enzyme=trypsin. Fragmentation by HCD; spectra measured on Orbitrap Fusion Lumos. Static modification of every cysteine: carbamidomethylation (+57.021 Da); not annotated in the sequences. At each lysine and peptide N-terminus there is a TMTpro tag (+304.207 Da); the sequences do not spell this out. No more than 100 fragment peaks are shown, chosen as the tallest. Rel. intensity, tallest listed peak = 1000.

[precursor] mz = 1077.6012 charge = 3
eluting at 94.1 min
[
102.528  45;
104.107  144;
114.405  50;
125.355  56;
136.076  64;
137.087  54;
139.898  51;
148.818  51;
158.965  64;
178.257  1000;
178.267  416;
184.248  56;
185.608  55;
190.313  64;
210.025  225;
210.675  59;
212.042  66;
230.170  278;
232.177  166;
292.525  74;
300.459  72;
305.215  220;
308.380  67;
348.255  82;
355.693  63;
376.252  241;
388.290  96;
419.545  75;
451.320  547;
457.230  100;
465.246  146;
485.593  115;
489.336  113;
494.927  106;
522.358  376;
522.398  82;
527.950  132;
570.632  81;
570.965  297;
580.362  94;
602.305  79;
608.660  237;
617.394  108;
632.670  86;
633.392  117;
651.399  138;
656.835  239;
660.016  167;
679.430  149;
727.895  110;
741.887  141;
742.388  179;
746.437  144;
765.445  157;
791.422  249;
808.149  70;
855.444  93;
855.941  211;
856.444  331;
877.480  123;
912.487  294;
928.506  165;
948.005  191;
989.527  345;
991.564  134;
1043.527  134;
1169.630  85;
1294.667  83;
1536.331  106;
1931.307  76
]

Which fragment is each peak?
y1	451.320
y2	580.362
y3	679.430
b1	376.252
b2	489.336
b3	617.394
b4	746.437
b5	877.480
b16^2	1169.630
a1	348.255
cleaved tag	305.215

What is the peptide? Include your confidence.
ALQEMLANTVEKSEGQVDVEK
Match probability: 99%
Other candidates: none close

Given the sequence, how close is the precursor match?
Expected m/z 1077.5968; deviation +4.1 ppm.

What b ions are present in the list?
b1, b2, b3, b4, b5 and b16.

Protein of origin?
Ryanodine receptor 2 (Ryr2, E9Q401), residues 77 to 97.